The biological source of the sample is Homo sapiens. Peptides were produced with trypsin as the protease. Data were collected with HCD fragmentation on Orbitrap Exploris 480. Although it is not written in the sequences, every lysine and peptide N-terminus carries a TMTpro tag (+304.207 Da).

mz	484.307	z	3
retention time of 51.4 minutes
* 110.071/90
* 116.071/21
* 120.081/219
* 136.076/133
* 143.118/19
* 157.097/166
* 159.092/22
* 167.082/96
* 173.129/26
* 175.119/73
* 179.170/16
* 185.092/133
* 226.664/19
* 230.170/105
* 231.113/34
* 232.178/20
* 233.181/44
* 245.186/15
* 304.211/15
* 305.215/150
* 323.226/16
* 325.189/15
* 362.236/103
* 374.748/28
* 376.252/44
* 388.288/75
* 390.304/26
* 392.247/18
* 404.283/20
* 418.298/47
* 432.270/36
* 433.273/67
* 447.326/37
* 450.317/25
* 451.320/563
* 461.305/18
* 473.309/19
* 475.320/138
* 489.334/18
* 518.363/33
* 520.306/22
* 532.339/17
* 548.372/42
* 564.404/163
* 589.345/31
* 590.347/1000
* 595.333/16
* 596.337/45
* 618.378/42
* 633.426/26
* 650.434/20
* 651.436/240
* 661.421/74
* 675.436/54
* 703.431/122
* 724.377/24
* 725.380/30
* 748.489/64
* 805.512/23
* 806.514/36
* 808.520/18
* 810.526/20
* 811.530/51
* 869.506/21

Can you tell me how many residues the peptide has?
Its length is 8 residues.

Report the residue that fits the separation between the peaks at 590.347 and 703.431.
Delta = 113.084; match: leucine or isoleucine (L/I) (residue mass 113.084).

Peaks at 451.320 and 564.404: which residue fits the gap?
Observed difference: 113.084. Matching residue: leucine or isoleucine (L/I). Residue mass: 113.084.

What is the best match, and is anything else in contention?
1) GLDIPSIK (near certain)

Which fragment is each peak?
ion	m/z
y(1)	451.32
y(2)	564.40
y(3)	651.44
y(4)	748.49
y(4)^2	374.75
b(1)	362.24
b(2)	475.32
b(3)	590.35
b(4)	703.43
y(3)-18	633.43
b(6)-18	869.51
a(2)	447.33
a(4)	675.44
internal PS-28	157.10
internal PS-18	167.08
internal PS	185.09
whole tag	305.22

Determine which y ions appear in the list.
y1, y2, y3 and y4.

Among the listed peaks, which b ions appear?
b1, b2, b3 and b4.

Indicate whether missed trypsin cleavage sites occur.
None.

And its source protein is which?
ATP-dependent RNA helicase DDX42 (DDX42, Q86XP3), residues 561 to 568.